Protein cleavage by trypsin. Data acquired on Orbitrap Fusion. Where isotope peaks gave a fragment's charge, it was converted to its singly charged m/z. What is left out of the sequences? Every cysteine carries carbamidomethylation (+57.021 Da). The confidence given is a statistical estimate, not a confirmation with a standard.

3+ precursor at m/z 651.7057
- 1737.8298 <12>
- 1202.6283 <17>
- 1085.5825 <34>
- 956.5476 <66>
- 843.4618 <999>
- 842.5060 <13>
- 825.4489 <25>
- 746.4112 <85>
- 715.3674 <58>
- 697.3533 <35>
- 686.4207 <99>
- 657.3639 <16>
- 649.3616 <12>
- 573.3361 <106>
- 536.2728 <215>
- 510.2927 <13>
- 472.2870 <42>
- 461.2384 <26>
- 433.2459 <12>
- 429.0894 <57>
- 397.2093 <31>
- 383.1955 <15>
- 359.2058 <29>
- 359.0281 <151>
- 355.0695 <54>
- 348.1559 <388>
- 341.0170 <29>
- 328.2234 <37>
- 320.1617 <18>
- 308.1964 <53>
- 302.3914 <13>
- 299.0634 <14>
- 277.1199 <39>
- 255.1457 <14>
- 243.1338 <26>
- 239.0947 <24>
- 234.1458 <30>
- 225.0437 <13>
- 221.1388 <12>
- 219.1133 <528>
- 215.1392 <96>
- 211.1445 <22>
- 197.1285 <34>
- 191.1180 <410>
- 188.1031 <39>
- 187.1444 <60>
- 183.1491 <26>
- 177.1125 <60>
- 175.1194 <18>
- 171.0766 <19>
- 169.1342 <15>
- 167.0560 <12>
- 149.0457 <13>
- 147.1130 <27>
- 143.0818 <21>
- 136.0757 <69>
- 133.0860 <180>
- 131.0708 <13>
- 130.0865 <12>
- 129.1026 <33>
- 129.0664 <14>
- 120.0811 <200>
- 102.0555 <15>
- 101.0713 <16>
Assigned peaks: y1 +R = 175.1194 | y3 +SP = 359.2058 | y4 +L = 472.2870 | y5 +T = 573.3361 | y6 +I = 686.4207 | y8 +GV = 842.5060 | y12 = 1202.6283 | b2 +TL = 215.1392 | b3 +L = 328.2234 | y2-NH3 = 255.1457 | b2-H2O = 197.1285 | a2 = 187.1444 | Q immonium = 101.0713
What it could be:
1. TLLVQPVADSSGVITLSPR (prob. 0.90)
Molecular formula: C86H149N23O28
Matched intensity: 12%
Cleavages seen: 9 of 18
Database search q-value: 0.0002
Neutral mass: 1952.095 Da